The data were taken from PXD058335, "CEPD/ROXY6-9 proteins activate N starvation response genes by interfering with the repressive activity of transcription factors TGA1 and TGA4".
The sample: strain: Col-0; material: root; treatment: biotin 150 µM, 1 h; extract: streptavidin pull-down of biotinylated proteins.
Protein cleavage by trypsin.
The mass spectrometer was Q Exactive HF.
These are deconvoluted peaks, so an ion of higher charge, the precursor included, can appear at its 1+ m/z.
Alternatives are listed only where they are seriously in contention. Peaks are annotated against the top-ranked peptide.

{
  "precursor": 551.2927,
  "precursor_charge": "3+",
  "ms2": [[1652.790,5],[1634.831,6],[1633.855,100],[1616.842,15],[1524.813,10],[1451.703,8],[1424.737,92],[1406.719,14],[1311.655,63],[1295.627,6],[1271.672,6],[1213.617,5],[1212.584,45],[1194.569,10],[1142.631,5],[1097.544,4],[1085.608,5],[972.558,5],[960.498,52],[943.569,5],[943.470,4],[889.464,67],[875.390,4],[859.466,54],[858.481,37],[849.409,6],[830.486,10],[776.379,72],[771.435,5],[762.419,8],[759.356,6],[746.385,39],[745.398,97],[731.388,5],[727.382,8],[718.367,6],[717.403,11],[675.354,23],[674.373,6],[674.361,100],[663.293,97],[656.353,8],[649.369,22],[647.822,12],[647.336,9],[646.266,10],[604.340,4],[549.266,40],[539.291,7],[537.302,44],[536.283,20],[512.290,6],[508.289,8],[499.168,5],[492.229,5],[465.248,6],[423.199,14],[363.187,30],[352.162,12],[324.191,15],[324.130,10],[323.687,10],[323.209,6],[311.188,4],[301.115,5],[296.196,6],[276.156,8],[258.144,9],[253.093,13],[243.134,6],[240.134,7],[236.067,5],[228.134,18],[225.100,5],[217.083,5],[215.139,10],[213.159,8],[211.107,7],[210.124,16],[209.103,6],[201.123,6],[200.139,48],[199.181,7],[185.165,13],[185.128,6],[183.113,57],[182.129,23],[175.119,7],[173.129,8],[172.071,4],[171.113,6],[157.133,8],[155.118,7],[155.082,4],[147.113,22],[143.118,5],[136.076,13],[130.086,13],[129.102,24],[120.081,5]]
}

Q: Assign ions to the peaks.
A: 147.113 = y1 +K; 276.156 = y2 +E; 363.187 = y3 +S; 492.229 = y4 +E; 663.293 = y6 +NG; 776.379 = y7 +I; 889.464 = y8 +L; 960.498 = y9 +A; 1212.584 = y11 +DH; 1311.655 = y12 +V; 1424.737 = y13 +I; 228.134 = b2 +QV; 129.102 = y1-H2O; 130.086 = y1-NH3; 258.144 = y2-H2O; 646.266 = y6-NH3; 759.356 = y7-NH3; 943.470 = y9-NH3; 1194.569 = y11-H2O; 647.822 = y12-NH3++; 1406.719 = y13-H2O; 210.124 = b2-H2O; 211.107 = b2-NH3; 323.209 = b3-H2O; 324.191 = b3-NH3; 537.302 = b5-H2O; 674.361 = b6-H2O; 745.398 = b7-H2O; 746.385 = b7-NH3; 858.481 = b8-H2O; 859.466 = b8-NH3; 972.558 = b9-NH3; 1085.608 = b10-H2O; 1142.631 = b11-H2O; 1271.672 = b12-H2O; 200.139 = a2; 157.133 = AL-CO internal; 172.071 = NG internal; 185.128 = AL internal; 185.165 = VI-CO internal; 209.103 = HA internal; 213.159 = VI internal; 217.083 = ES internal; 225.100 = DH-CO internal; 253.093 = DH internal; 301.115 = NGE internal; 324.130 = DHA internal; 352.162 = VDH internal; 423.199 = VDHA internal; 465.248 = IVDH internal

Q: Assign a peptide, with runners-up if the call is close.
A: QVIVDHALINGESEK (secure, 99%)

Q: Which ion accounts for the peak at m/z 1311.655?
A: Identity of m/z 1311.655: y12 - the last 12 residues (VDHALINGESEK), charge 1+.

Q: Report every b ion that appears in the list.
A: b2.

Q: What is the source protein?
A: Phenylalanine ammonia-lyase 1 (PAL1, P35510), residues 604 to 618 (other genes whose proteins hold it: 1).